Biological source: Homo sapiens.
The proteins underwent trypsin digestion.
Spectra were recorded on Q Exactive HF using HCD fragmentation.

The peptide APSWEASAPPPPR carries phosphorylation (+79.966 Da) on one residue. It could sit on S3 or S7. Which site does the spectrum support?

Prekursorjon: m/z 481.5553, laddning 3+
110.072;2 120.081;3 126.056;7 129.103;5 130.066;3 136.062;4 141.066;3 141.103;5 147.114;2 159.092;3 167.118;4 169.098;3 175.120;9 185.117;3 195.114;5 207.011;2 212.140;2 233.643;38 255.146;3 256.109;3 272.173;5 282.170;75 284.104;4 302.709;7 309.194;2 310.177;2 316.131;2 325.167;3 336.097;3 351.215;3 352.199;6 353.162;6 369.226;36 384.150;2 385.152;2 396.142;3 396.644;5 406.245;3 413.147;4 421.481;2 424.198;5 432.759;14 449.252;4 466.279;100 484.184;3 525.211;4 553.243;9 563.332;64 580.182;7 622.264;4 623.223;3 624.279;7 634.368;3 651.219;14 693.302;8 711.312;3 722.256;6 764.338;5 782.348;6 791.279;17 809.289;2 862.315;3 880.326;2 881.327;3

S3 accounts for b3 at 336.097, b5 at 651.219 and b6 at 722.256, which S7 cannot do. The location is S3: APS(ph)WEASAPPPPR.

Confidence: 99%
Assignments: 175.120 = y1, 272.173 = y2, 369.226 = y3, 185.117 = y3^2+, 466.279 = y4, 233.643 = y4^2+, 563.332 = y5, 282.170 = y5^2+, 634.368 = y6, 169.098 = b2, 336.097 = b3, 651.219 = b5, 722.256 = b6, 809.289 = b7, 880.326 = b8, 255.146 = y2-NH3, 351.215 = y3-H2O, 352.199 = y3-NH3, 449.252 = y4-NH3, 424.198 = b4-H3PO4, 553.243 = b5-H3PO4, 624.279 = b6-H3PO4, 711.312 = b7-H3PO4, 791.279 = b7-H2O, 782.348 = b8-H3PO4, 862.315 = b8-H2O, 141.103 = a2, 623.223 = a5, 167.118 = internal PP-CO, 195.114 = internal PP, 316.131 = internal WE, 580.182 = internal PS(ph)WE, 159.092 = imm W